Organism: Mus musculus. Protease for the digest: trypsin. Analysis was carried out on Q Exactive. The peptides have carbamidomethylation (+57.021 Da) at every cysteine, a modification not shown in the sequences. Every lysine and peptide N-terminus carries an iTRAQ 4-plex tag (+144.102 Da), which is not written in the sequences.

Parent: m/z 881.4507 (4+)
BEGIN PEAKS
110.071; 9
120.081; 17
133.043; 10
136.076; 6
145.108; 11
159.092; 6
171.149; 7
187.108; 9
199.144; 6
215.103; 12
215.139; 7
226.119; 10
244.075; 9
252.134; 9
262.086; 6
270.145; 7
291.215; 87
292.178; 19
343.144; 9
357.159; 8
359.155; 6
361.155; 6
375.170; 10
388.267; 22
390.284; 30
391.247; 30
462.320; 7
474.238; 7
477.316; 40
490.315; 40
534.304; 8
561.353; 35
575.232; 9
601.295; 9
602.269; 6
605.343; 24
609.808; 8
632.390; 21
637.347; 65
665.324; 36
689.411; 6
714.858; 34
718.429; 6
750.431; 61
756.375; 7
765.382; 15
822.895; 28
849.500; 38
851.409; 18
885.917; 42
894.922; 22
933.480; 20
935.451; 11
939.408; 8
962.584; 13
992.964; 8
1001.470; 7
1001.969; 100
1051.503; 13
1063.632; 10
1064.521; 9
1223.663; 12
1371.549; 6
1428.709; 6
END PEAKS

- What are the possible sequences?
  FVVAAGEDMHQVTDGSVDVVVCTLVLCSVK
Confidence in the match: near certain, 99%

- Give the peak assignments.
  1001.969,b18++
291.215,y1
637.347,y4
750.431,y5
885.917,b16-H2O++
477.316,y3
490.315,b3
849.500,y6
665.324,b11++
561.353,b4
714.858,b12++
390.284,y2
391.247,b2
822.895,b14++
894.922,b16++
632.390,b5
933.480,b8
292.178,b1
851.409,b15++
120.081,immonium F
765.382,b13++
962.584,y7
1051.503,b19++
215.103,int(VD)
1223.663,y9
145.108,cleaved tag
935.451,b17-H2O++
1063.632,y8
375.170,int(CTL)
133.043,immonium C(cam)
187.108,int(SV)
601.295,b10++
244.075,int(CT-H2O)
343.144,int(VCT-H2O)
1064.521,b9
110.071,immonium H
992.964,b18-H2O++
357.159,int(CTL-H2O)
474.238,int(VCTL)
756.375,b13-H2O++
462.320,a3
171.149,int(VV-CO)
215.139,int(TL)
689.411,b6
199.144,int(VV)
262.086,int(CT)
1428.709,b12
359.155,int(DGSV)
361.155,int(VCT)

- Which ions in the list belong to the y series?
  y1, y2, y3, y4, y5, y6, y7, y8 and y9.

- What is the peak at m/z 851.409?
  m/z 851.409 is labelled b15++, which refers to the first 15 residues (FVVAAGEDMHQVTDG), charge 2+.